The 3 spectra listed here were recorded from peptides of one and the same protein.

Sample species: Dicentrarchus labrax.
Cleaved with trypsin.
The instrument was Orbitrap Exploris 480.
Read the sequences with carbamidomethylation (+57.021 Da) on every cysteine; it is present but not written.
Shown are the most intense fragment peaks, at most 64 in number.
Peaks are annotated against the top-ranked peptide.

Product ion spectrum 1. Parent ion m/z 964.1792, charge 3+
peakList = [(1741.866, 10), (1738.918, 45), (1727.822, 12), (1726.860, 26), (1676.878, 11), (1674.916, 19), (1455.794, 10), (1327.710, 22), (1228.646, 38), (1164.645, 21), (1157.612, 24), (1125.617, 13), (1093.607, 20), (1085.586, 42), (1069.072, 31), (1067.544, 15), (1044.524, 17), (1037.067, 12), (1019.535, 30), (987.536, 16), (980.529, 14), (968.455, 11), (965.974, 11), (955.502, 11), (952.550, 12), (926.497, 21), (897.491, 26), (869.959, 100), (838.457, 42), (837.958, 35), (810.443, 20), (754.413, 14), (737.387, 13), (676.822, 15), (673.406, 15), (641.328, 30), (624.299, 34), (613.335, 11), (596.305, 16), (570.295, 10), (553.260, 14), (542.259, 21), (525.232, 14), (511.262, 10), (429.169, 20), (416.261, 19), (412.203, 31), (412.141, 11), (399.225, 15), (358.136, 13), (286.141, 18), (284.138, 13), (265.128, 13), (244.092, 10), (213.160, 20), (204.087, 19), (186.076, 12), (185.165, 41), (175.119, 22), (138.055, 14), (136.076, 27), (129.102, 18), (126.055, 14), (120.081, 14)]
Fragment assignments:
ion	m/z
y1	175.119
y3	416.261
y6	673.406
y7	810.443
y8	897.491
y9	1044.524
y10	1157.612
y11	1228.646
y12	1327.710
y13	1455.794
y15	1738.918
y15++	869.959
y16++	926.497
y18++	1019.535
y19++	1069.072
y20++	1125.617
b2	213.160
b6	570.295
b7	641.328
b8	754.413
y9-CH4SO	980.529
y10-CH4SO	1093.607
y11-CH4SO	1164.645
y15-CH4SO	1674.916
y15-CH4SO++	837.958
y18-CH4SO++	987.536
y19-CH4SO++	1037.067
b6-NH3	553.260
b7-NH3	624.299
b8-NH3	737.387
a2	185.165
a7	613.335
internal NE	244.092
internal PW	284.138
internal VGE	286.141
internal GGNE	358.136
internal IVGE	399.225
y15-CH4SO++ 13C	838.457
Call: IVGGNEAIVGEIPWQVALM(+15.99)SHSAVLQR
ID confidence: secure
Alternatives: -

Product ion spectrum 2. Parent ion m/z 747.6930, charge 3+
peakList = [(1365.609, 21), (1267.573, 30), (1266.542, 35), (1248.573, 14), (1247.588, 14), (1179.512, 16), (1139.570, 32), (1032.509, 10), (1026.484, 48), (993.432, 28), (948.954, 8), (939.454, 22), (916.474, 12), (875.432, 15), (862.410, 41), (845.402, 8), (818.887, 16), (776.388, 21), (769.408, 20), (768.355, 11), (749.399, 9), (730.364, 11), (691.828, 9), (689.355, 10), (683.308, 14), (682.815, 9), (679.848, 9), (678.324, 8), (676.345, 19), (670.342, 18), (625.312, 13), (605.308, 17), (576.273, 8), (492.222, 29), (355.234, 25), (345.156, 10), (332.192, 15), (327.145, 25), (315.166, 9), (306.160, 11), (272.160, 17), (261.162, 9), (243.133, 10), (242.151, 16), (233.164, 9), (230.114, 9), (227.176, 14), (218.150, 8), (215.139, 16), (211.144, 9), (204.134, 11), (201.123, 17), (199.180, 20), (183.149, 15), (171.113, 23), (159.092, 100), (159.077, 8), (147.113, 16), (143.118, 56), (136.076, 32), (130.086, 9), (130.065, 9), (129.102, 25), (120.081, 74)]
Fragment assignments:
ion	m/z
y1	147.113
y2	204.134
y6	678.324
y9	993.432
y10	1179.512
y11	1266.542
y12	1365.609
y12++	683.308
y14++	768.355
y15++	818.887
y16++	875.432
y17++	948.954
b2	159.077
b3	345.156
b4	492.222
b5	605.308
y1-H2O	129.102
y1-NH3	130.086
b3-H2O	327.145
internal LTG	272.160
internal AKD	315.166
imm F	120.081
imm W	159.092
Call: GTWFLTGIVSWGEECAKDGK
ID confidence: secure
Alternatives: -
Further peaks fit a co-eluting peptide: ILQLSYSLNSEAR/2 at m/z 747.40, with b2 227.176, b3 355.234, y5 576.273, y6 689.355, y7 776.388, y8 939.454, y9 1026.484, y10 1139.570

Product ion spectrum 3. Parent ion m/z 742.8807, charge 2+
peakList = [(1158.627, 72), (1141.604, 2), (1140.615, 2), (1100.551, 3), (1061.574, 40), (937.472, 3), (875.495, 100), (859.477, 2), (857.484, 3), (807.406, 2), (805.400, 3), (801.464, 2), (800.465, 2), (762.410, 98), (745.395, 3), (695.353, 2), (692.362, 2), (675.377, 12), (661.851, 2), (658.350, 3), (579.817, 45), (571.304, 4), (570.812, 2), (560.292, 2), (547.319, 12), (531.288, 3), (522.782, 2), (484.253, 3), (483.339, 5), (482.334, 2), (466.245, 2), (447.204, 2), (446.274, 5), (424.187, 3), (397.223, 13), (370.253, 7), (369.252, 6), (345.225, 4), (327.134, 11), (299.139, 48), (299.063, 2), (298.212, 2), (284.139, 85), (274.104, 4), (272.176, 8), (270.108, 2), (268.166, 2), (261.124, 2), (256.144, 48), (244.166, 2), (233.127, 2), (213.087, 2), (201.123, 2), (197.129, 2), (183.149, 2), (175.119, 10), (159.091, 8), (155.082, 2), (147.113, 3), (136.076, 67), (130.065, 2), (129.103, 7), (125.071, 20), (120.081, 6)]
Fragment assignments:
ion	m/z
y1	175.119
y3	345.225
y4	446.274
y5	547.319
y6	675.377
y7	762.410
y8	875.495
y9	1061.574
y9++	531.288
y10	1158.627
y10++	579.817
b2	327.134
b3	424.187
y6-NH3	658.350
y8-H2O	857.484
y9-NH3++	522.782
y10-H2O	1140.615
y10-NH3	1141.604
y10-H2O++	570.812
y10-NH3++	571.304
a2	299.139
internal IS	201.123
internal YP-CO	233.127
internal PW-CO	256.144
internal YP	261.124
internal PW	284.139
internal PWI	397.223
internal YPW	447.204
internal PWIS	484.253
imm Y	136.076
imm W	159.091
Call: YYPWISQTTGIR
ID confidence: secure
Alternatives: -

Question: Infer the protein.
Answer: Coagulation factor IX (f9b, A0A8P4GRJ5).

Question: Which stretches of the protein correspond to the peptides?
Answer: IVGGNEAIVGEIPWQVALMSHSAVLQR (323-349), GTWFLTGIVSWGEECAKDGK (528-547), YYPWISQTTGIR (557-568).

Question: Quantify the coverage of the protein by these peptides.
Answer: Residue count: 59 covered of 570 total (10%).